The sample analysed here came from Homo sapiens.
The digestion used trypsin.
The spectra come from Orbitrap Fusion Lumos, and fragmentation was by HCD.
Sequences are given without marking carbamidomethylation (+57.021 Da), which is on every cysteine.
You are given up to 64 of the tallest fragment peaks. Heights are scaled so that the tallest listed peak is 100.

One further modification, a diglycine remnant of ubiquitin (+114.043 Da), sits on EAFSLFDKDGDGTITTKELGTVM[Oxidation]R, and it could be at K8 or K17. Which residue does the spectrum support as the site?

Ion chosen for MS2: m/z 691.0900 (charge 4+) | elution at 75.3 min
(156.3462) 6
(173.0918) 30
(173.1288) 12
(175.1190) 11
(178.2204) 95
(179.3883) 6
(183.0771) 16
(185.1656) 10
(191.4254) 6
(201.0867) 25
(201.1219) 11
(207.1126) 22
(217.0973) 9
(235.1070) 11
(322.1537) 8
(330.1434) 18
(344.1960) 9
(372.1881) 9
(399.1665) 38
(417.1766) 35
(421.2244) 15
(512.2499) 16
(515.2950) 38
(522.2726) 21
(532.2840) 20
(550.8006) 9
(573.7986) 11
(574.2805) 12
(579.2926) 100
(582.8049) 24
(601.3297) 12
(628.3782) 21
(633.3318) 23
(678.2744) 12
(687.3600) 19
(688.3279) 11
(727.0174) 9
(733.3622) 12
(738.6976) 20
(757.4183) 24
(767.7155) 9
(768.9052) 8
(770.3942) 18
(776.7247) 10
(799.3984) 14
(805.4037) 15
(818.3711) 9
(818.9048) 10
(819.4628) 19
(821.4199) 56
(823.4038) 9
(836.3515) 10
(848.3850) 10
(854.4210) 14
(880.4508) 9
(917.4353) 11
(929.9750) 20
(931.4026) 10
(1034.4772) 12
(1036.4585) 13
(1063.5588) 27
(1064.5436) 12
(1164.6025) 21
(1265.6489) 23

On the basis of y9^2 at 582.8049, y8 at 1063.5588 and y10 at 1265.6489, the site that fits is K17, not K8. The modification is on K17: EAFSLFDKDGDGTITTK[GG]ELGTVM[Oxidation]R.

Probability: 99%
Labelled peaks: {"173.0918": "a2", "173.1288": "internal-SL-CO", "175.1190": "y1", "183.0771": "b2-H2O", "201.0867": "b2", "201.1219": "internal-SL", "207.1126": "internal-FS-CO", "217.0973": "internal-FS-H2O", "235.1070": "internal-FS", "322.1537": "y2", "330.1434": "b3-H2O", "344.1960": "internal-TK[GG]", "372.1881": "internal-K[GG]E", "417.1766": "b4-H2O", "421.2244": "y3", "515.2950": "y5-CH4SO", "522.2726": "y4", "532.2840": "y8^2", "573.7986": "y9-H2O^2", "574.2805": "internal-TTK[GG]E", "579.2926": "y5", "582.8049": "y9^2", "601.3297": "y10-CH4SO^2", "628.3782": "y6-CH4SO", "633.3318": "y10^2", "738.6976": "y19^3", "757.4183": "y7-CH4SO", "768.9052": "y13^2", "805.4037": "y21^3", "821.4199": "y7", "854.4210": "y22^3", "1036.4585": "b9-NH3", "1063.5588": "y8", "1164.6025": "y9", "1265.6489": "y10"}